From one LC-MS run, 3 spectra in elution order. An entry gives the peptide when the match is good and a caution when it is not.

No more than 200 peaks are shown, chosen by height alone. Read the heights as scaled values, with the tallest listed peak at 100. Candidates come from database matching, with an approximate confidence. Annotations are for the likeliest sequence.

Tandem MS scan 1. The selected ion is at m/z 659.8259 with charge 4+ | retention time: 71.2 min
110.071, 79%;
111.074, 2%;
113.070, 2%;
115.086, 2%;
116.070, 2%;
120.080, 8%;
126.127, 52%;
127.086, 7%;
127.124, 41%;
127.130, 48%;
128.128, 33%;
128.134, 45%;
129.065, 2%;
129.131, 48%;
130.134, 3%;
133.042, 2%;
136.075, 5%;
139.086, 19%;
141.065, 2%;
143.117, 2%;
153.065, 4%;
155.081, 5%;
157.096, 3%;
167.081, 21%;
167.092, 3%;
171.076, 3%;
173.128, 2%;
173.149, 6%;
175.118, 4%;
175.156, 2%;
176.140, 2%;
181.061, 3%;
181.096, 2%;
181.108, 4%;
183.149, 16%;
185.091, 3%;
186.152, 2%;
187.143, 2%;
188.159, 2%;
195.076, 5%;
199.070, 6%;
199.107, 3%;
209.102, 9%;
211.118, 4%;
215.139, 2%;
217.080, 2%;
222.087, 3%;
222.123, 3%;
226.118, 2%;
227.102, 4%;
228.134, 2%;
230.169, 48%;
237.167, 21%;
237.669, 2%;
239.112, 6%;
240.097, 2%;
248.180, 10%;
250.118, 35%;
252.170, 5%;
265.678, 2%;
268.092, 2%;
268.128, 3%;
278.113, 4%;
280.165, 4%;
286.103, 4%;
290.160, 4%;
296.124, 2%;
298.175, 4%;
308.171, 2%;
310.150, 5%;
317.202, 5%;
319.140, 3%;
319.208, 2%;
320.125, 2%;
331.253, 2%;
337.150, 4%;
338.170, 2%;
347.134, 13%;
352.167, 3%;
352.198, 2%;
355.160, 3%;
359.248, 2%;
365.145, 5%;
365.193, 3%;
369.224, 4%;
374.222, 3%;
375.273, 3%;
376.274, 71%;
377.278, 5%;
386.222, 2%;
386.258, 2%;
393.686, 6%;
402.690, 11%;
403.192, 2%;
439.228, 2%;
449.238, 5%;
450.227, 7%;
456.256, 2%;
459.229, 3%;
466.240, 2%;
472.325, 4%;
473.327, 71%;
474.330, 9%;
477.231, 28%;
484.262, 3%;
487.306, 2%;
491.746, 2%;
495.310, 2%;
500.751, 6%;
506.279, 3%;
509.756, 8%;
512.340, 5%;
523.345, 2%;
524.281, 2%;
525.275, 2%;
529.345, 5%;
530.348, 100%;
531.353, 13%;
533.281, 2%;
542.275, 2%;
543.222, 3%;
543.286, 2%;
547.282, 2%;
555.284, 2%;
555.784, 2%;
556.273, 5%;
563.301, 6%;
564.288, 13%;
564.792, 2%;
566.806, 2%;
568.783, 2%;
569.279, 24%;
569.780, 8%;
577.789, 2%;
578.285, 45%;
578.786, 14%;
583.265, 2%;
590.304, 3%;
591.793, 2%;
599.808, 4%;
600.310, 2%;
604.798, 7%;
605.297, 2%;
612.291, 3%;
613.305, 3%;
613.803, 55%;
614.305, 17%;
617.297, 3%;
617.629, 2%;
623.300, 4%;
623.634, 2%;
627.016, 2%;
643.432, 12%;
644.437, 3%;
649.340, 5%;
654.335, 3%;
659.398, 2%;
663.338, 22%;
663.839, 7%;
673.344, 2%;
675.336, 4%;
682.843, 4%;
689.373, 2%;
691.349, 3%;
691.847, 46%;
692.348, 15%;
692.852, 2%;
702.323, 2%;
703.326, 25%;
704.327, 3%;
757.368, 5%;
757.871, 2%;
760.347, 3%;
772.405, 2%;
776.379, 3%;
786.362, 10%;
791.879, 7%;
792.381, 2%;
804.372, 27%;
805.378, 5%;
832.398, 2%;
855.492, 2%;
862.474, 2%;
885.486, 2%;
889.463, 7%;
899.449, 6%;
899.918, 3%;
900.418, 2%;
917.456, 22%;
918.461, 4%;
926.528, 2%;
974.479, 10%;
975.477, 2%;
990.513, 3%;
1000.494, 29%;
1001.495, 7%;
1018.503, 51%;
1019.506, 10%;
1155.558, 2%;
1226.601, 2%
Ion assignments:
- y1 +K(tmt), 376.274
- y2 +P, 473.327
- y2^2, 237.167
- y3 +G, 530.348
- y3^2, 265.678
- y4 +I, 643.432
- b1 +(tmt)-S, 317.202
- b2 +C(cam), 477.231
- b4 +PE, 703.326
- b5 +T, 804.372
- b6 +L, 917.456
- b7 +T, 1018.503
- b8 +H, 1155.558
- b8^2, 578.285
- b9 +A, 1226.601
- b9^2, 613.803
- b10^2 +V, 663.338
- b11^2 +G, 691.847
- b12^2 +M, 757.368
- y1-NH3, 359.248
- y3-H2O, 512.340
- b3-H2O, 556.273
- b5-H2O, 786.362
- b6-H2O, 899.449
- b7-H2O, 1000.494
- b8-H2O^2, 569.279
- b9-H2O^2, 604.798
- b10-H2O^2, 654.335
- b11-H2O^2, 682.843
- b13-H3PO4^2, 791.879
- b15-H3PO4^2, 899.918
- a2, 449.238
- a4, 675.336
- a5, 776.379
- a6, 889.463
- a7, 990.513
- int GP-CO, 127.086
- int GP, 155.081
- int VG, 157.096
- int SP-H2O, 167.081
- int HA-CO, 181.108
- int SP, 185.091
- int TL-CO, 187.143
- int ES-H2O, 199.070
- int PE-CO, 199.107
- int HA, 209.102
- int TH-CO, 211.118
- int TL, 215.139
- int ES, 217.080
- int PE, 227.102
- int AVG, 228.134
- int TH, 239.112
- int SPI-H2O, 280.165
- int SPI, 298.175
- int HAV, 308.171
- int THA, 310.150
- int LTH, 352.198
- int HAVG, 365.193
- imm(H), 110.071
- imm(C(cam)), 133.042
- whole tag, 230.169
- reporter ion, 126.127
- reporter ion, 127.124
- reporter ion, 127.130
- reporter ion, 128.128
- reporter ion, 128.134
- reporter ion, 129.131
- reporter ion, 130.134
- imm(H) isotope, 111.074
- y2^2 isotope, 237.669
- y1 isotope, 377.278
- y2 isotope, 474.330
- y3 isotope, 531.353
- b8-H2O^2 isotope, 569.780
- b8^2 isotope, 578.786
- b9-H2O^2 isotope, 605.297
- b9^2 isotope, 614.305
- y4 isotope, 644.437
- b10^2 isotope, 663.839
- b11^2 isotope, 692.348
- b11^2 2nd isotope, 692.852
- b4 isotope, 704.327
- b12^2 isotope, 757.871
- b13-H3PO4^2 isotope, 792.381
- b5 isotope, 805.378
- b15-H3PO4^2 isotope, 900.418
- b6 isotope, 918.461
- b7-H2O isotope, 1001.495
- b7 isotope, 1019.506
Rank 1: (tmt)-SC(cam)PETLTHAVGMS(ph)ESPIGPK(tmt), about even, 55% / (tmt)-SC(cam)PETLTHAVGMSES(ph)PIGPK(tmt), about even, 45%

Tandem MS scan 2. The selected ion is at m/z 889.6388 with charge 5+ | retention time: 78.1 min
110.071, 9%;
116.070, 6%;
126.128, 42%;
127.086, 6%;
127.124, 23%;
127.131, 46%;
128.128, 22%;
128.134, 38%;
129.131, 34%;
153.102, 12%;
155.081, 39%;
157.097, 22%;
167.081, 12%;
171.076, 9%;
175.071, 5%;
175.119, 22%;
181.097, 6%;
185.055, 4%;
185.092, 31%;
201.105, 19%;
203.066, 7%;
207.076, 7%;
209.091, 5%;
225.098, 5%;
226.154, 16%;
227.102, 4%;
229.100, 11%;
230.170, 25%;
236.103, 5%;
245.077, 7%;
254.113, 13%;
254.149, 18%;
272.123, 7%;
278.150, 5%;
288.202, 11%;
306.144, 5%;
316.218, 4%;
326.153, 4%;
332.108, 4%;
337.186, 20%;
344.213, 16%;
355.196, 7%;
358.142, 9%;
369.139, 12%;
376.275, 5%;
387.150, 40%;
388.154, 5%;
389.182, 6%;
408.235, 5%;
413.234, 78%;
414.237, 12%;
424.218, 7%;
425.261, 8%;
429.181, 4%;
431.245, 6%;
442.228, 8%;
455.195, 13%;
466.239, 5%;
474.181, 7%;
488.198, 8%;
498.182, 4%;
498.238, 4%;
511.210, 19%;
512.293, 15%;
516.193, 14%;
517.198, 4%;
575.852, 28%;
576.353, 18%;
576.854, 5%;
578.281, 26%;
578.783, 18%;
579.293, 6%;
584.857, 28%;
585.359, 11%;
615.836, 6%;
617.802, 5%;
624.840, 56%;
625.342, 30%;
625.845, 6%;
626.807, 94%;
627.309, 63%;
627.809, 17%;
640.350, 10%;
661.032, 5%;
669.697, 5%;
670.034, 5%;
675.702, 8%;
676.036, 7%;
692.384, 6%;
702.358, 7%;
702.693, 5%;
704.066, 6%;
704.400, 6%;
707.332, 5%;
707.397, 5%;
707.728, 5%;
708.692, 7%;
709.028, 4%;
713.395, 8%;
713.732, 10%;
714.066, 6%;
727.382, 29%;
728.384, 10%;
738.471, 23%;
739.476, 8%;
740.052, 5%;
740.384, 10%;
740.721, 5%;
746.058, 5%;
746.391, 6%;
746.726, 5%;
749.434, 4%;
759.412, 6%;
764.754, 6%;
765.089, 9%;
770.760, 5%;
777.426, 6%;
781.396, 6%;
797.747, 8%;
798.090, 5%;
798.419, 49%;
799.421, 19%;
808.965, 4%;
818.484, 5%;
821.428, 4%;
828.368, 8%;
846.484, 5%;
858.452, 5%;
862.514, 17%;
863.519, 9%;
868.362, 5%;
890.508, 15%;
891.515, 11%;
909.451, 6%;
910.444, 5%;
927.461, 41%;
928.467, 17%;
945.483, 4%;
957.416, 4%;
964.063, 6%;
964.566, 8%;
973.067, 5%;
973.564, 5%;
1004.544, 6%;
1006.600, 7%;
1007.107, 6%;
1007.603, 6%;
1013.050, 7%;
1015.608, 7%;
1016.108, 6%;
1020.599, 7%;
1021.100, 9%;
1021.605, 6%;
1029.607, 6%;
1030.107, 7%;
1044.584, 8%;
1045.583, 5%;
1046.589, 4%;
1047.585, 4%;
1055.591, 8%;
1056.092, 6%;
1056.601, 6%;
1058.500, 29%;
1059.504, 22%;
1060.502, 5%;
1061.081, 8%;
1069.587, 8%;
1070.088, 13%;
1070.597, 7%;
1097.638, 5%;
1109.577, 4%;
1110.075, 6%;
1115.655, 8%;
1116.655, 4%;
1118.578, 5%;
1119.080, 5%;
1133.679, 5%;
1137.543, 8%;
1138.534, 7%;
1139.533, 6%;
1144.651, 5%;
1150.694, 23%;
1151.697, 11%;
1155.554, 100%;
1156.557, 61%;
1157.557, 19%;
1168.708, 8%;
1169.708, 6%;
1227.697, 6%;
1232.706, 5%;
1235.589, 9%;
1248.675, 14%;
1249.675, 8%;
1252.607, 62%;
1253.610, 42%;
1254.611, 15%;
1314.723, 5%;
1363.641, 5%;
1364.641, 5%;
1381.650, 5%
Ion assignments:
- y1 +R, 175.119
- y2 +L, 288.202
- y3 +H, 425.261
- y4 +S, 512.293
- y5 +Q, 640.350
- y6 +S, 727.382
- y7 +A, 798.419
- y8 +E, 927.461
- y9 +M, 1058.500
- y10 +P, 1155.554
- y10^2, 578.281
- y11 +P, 1252.607
- y11^2, 626.807
- y12 +E, 1381.650
- b1 +(tmt)-N, 344.213
- b2 +S(ph), 511.210
- b4 +PV, 707.332
- b15^2, 1118.578
- b15^3, 746.058
- y3-NH3, 408.235
- y7-NH3, 781.396
- y8-H2O, 909.451
- y10-H2O, 1137.543
- y11-NH3, 1235.589
- y11-H2O^2, 617.802
- y12-H2O, 1363.641
- b2-H3PO4, 413.234
- b7-H3PO4, 1248.675
- b7-H3PO4^2, 624.840
- b14-H3PO4^2, 1013.050
- b15-H3PO4^2, 1069.587
- b15-H2O^2, 1109.577
- a1, 316.218
- int PG-CO, 127.086
- int PG, 155.081
- int GV, 157.097
- int SP-H2O, 167.081
- int SS, 175.071
- int SD-H2O, 185.055
- int SP, 185.092
- int PM-CO, 201.105
- int SD, 203.066
- int EP-H2O, 209.091
- int SH, 225.098
- int EP, 227.102
- int PM, 229.100
- int DE, 245.077
- int SPS-H2O, 254.113
- int PGV, 254.149
- int SPS, 272.123
- int PPM, 326.153
- int SDE, 332.108
- int PGVT, 355.196
- int PME, 358.142
- int PSSD, 387.150
- int PMEA, 429.181
- int PGVTS, 442.228
- int EPPM, 455.195
- int PPRD, 466.239
- int PSSDE, 516.193
- imm(H), 110.071
- whole tag, 230.170
- reporter ion, 126.128
- reporter ion, 127.124
- reporter ion, 127.131
- reporter ion, 128.128
- reporter ion, 128.134
- reporter ion, 129.131
- int PSSD isotope, 388.154
- b2-H3PO4 isotope, 414.237
- int PSSDE isotope, 517.198
- y10^2 isotope, 578.783
- b7-H3PO4^2 isotope, 625.342
- b7-H3PO4^2 2nd isotope, 625.845
- y11^2 isotope, 627.309
- y11^2 2nd isotope, 627.809
- y6 isotope, 728.384
- b15^3 isotope, 746.391
- b15^3 2nd isotope, 746.726
- y7 isotope, 799.421
- y8 isotope, 928.467
- y9 isotope, 1059.504
- y9 2nd isotope, 1060.502
- b15-H3PO4^2 isotope, 1070.088
- b15-H3PO4^2 2nd isotope, 1070.597
- b15-H2O^2 isotope, 1110.075
- b15^2 isotope, 1119.080
- y10 isotope, 1156.557
- y10 2nd isotope, 1157.557
- b7-H3PO4 isotope, 1249.675
- y11 isotope, 1253.610
- y11 2nd isotope, 1254.611
- y12-H2O isotope, 1364.641
Rank 1: (tmt)-NS(ph)PVTK(tmt)T(ph)PPRDLPTIPGVTSPSSDEPPMEASQSHLR, about even, 40% / (tmt)-NS(ph)PVTK(tmt)TPPRDLPT(ph)IPGVTSPSSDEPPMEASQSHLR, less likely, 15% / (tmt)-NS(ph)PVT(ph)K(tmt)TPPRDLPTIPGVTSPSSDEPPMEASQSHLR, less likely, 10% / (tmt)-NS(ph)PVTK(tmt)TPPRDLPTIPGVTS(ph)PSSDEPPMEASQSHLR, less likely, 10%

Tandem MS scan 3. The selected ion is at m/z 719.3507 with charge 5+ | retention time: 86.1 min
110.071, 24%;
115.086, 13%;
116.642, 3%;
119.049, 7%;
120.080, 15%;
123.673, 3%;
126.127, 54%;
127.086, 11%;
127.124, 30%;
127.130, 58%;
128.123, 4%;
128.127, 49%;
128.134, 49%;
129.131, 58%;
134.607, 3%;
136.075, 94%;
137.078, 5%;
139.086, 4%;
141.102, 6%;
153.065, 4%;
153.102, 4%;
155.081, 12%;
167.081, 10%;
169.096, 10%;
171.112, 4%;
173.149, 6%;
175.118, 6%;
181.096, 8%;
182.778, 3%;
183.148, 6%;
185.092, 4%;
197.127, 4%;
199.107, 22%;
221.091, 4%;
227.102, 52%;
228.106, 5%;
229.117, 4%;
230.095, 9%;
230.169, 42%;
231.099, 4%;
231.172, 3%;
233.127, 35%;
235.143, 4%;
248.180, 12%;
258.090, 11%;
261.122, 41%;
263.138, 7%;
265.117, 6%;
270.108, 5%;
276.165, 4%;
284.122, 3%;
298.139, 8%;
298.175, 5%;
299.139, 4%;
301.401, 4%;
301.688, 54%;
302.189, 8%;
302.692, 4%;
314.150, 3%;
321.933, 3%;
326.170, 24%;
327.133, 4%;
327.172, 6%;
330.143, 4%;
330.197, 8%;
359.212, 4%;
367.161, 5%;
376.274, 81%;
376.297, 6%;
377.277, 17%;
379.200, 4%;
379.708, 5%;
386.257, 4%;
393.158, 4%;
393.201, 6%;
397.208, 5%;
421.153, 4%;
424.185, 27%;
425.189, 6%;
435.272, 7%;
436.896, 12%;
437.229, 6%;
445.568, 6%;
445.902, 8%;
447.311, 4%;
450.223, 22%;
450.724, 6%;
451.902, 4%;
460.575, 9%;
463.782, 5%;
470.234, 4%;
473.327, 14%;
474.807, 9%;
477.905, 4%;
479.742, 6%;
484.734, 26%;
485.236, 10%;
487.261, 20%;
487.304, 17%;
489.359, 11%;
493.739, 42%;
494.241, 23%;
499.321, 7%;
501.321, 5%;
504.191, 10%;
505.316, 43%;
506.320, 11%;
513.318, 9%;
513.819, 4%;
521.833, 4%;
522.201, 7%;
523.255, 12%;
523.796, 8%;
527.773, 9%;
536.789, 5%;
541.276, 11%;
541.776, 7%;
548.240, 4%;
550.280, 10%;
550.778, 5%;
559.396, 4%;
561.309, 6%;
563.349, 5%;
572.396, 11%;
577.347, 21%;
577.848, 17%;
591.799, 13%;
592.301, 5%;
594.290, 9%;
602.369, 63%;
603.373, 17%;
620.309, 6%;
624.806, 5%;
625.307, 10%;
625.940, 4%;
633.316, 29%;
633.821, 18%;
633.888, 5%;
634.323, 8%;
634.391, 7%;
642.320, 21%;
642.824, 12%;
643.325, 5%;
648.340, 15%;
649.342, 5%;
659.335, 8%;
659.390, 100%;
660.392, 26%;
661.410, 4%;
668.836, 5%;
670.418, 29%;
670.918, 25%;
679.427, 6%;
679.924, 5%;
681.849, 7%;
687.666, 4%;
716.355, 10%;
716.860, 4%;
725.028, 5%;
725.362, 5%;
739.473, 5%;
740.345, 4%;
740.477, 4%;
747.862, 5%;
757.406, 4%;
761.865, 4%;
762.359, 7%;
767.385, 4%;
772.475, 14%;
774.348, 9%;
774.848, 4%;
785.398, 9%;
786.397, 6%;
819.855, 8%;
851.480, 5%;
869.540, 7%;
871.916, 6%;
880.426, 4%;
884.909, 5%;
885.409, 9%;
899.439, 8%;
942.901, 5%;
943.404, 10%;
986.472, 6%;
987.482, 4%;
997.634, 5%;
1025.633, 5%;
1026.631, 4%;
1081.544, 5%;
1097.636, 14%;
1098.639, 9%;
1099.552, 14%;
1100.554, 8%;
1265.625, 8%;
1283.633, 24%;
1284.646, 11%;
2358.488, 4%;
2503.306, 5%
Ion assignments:
- y1 +K(tmt), 376.274
- y2 +E, 505.316
- y3 +P, 602.369
- y3^2, 301.688
- y4 +G, 659.390
- y4^2, 330.197
- y5 +L, 772.475
- y8 +PEV, 1097.636
- b1 +(tmt)-E, 359.212
- b3 +TT, 561.309
- b4 +S, 648.340
- b5 +H, 785.398
- b5^2, 393.201
- b6 +N, 899.439
- b6^2, 450.223
- b7 +S, 986.472
- b7^2, 493.739
- b8 +L, 1099.552
- b8^2, 550.280
- b12^2, 819.855
- y2-H2O, 487.304
- b5-H2O, 767.385
- b7-H2O^2, 484.734
- b8-H2O, 1081.544
- b8-H2O^2, 541.276
- b9-H3PO4^2, 591.799
- b10-H3PO4, 1283.633
- b10-H3PO4^2, 642.320
- b14-H2O^2, 942.901
- a5, 757.406
- int GP-CO, 127.086
- int AP-CO, 141.102
- int GP, 155.081
- int AP, 169.096
- int VA, 171.112
- int TP-H2O, 181.096
- int TP, 199.107
- int PE, 227.102
- int EV, 229.117
- int PC(cam)-CO, 230.095
- int PY-CO, 233.127
- int YV-CO, 235.143
- int PC(cam), 258.090
- int PY, 261.122
- int YV, 263.138
- int YT, 265.117
- int GPE, 284.122
- int APE, 298.139
- int YY-CO, 299.139
- int PEV, 326.170
- int YY, 327.133
- int VAPE, 397.208
- int PC(cam)Y, 421.153
- int PYY, 424.185
- int TPC(cam)Y, 522.201
- int PYYV, 523.255
- int PYYVA, 594.290
- imm(H), 110.071
- imm(Y), 136.075
- whole tag, 230.169
- reporter ion, 126.127
- reporter ion, 127.124
- reporter ion, 127.130
- reporter ion, 128.123
- reporter ion, 128.127
- reporter ion, 128.134
- reporter ion, 129.131
- imm(Y) isotope, 137.078
- int PE isotope, 228.106
- whole tag isotope, 231.172
- y3^2 isotope, 302.189
- y3^2 2nd isotope, 302.692
- int PEV isotope, 327.172
- y1 isotope, 377.277
- int PYY isotope, 425.189
- b6^2 isotope, 450.724
- b7-H2O^2 isotope, 485.236
- b7^2 isotope, 494.241
- y2 isotope, 506.320
- b8-H2O^2 isotope, 541.776
- b8^2 isotope, 550.778
- b9-H3PO4^2 isotope, 592.301
- y3 isotope, 603.373
- b10-H3PO4^2 isotope, 642.824
- b10-H3PO4^2 2nd isotope, 643.325
- b4 isotope, 649.342
- y4 isotope, 660.392
- b5 isotope, 786.397
- b14-H2O^2 isotope, 943.404
- b7 isotope, 987.482
- y8 isotope, 1098.639
- b8 isotope, 1100.554
- b10-H3PO4 isotope, 1284.646
Rank 1: (tmt)-ETTSHNSLT(ph)TPC(cam)YTPYYVAPEVLGPEK(tmt), more likely than not, 70% / (tmt)-ETTSHNSLTT(ph)PC(cam)YTPYYVAPEVLGPEK(tmt), less likely, 20%

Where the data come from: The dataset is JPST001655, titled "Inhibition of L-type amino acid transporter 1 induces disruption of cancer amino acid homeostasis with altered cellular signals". This sample is of Homo sapiens origin. Phosphoproteomics of three human biliary tract cancer cell lines treated briefly with the LAT1 inhibitor JPH203 versus untreated controls. Cells were treated for 15 or 30 minutes to find immediate phosphorylation signaling changes. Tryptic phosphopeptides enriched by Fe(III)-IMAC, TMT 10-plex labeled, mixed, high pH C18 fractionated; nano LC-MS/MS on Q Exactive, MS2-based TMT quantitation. Conditions of this sample: material: biliary tract cancer cells; strain: KKU-100; time: 15 min; extract: Fe(III)-IMAC phosphopeptide enrichment. Proteolytic enzyme: trypsin. Data were collected on Q Exactive.